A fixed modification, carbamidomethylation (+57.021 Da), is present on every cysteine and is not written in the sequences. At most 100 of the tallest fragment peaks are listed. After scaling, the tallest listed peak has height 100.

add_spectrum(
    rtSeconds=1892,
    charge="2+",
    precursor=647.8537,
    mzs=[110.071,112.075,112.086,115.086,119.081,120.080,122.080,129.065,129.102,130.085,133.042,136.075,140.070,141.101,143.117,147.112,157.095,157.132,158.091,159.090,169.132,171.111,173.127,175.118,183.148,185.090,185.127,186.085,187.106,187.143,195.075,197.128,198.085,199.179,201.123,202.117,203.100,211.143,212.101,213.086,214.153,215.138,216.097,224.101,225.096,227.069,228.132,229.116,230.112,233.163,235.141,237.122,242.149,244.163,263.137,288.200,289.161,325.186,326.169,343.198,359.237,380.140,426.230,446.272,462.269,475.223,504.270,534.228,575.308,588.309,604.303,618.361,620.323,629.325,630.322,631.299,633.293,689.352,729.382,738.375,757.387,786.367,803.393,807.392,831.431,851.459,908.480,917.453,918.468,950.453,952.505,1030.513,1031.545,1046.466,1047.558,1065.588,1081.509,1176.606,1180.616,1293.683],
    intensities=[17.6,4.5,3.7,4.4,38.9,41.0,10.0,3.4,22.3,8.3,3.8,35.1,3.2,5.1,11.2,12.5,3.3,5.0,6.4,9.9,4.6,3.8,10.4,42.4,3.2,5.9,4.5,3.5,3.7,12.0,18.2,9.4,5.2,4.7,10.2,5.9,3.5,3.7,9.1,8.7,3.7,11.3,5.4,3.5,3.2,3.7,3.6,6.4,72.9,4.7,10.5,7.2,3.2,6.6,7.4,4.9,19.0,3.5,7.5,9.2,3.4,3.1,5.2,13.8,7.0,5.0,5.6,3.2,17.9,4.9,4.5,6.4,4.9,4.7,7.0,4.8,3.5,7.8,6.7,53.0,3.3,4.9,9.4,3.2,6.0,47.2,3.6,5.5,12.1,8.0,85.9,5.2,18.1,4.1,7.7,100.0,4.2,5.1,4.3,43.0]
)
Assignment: TQLTLYESALR (confidence 99%)
Modifications: none
Molecular formula: C57H95N15O19
Precursor error: -0.0 ppm
Share of listed intensity explained: 53%
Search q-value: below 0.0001
Organism: Mus musculus
Measured neutral mass: 1293.693 Da
Assignments: 175.118 is y1+; 288.200 is y2+; 359.237 is y3+; 446.272 is y4+; 575.308 is y5+; 738.375 is y6+; 851.459 is y7+; 426.230 is y7++; 952.505 is y8+; 1065.588 is y9+; 230.112 is b2+; 343.198 is b3+; 158.091 is y1-NH3+; 1047.558 is y9-H2O+; 1176.606 is y10-NH3+; 212.101 is b2-H2O+; 213.086 is b2-NH3+; 325.186 is b3-H2O+; 326.169 is b3-NH3+; 831.431 is b7-H2O+; 918.468 is b8-H2O+; 202.117 is a2+; 157.132 is internal-AL-CO; 185.127 is internal-AL; 187.143 is internal-LT-CO; 197.128 is internal-LT-H2O; 214.153 is internal-QL-CO; 215.138 is internal-LT; 242.149 is internal-QL; 380.140 is internal-YES; 112.086 is immonium R-NH3; 136.075 is immonium Y

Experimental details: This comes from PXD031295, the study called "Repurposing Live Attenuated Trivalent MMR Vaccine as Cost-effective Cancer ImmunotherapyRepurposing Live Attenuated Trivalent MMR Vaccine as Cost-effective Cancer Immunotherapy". Derived from Mus musculus. The sample: strain: Hepa 1-6 syngeneic tumor; material: tumor tissue, formalin-fixed paraffin-embedded. Enzyme used for proteolysis: trypsin. For these measurements the instrument was Orbitrap Exploris 480.